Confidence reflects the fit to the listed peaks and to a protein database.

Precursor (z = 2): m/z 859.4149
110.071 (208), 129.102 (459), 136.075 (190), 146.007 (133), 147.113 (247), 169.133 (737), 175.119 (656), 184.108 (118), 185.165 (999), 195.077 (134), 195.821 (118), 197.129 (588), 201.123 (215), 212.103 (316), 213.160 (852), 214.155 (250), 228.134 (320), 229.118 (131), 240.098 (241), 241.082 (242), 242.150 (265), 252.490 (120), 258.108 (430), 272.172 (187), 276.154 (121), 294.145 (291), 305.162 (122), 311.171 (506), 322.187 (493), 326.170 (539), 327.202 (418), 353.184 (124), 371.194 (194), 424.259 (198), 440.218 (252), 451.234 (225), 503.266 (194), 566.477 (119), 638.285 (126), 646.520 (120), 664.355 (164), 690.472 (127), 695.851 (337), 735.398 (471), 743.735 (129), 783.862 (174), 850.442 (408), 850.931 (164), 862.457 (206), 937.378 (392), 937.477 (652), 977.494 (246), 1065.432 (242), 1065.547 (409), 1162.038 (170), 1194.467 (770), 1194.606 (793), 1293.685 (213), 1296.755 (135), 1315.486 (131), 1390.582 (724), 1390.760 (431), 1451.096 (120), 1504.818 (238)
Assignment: VINPVEQ(+0.98)SDANVEFR, probability 0.50 or VINPVEQSDAN(+0.98)VEFR, probability 0.30 or VINPVEQSDANVEFR isolated at M+1, probability 0.10
From protein: Protein prune homolog 2 (PRUNE2, Q8WUY3)
Residues: 127-141
Protein's organism: Homo sapiens
Measured neutral mass: 1716.815 Da
Fragment matches (top candidate):
m/z 185.165: a2+
m/z 213.160: b2+
m/z 175.119: y1+
m/z 326.170: PVE internal
m/z 311.171: NPV internal
m/z 322.187: y2+
m/z 327.202: b3+
m/z 440.218: NPVE internal
m/z 451.234: y3+
m/z 424.259: b4+
m/z 305.162: y2-NH3+

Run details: Sample: Homo sapiens. Conditions of this sample: clinical group: histologically normal; time: adult; material: colon; extract: SDS-PAGE gel protein fractionation; method: gel fractionation, LTQ Orbitrap Elite; fraction: 20. The digest was prepared with trypsin. Peptides were fragmented with HCD.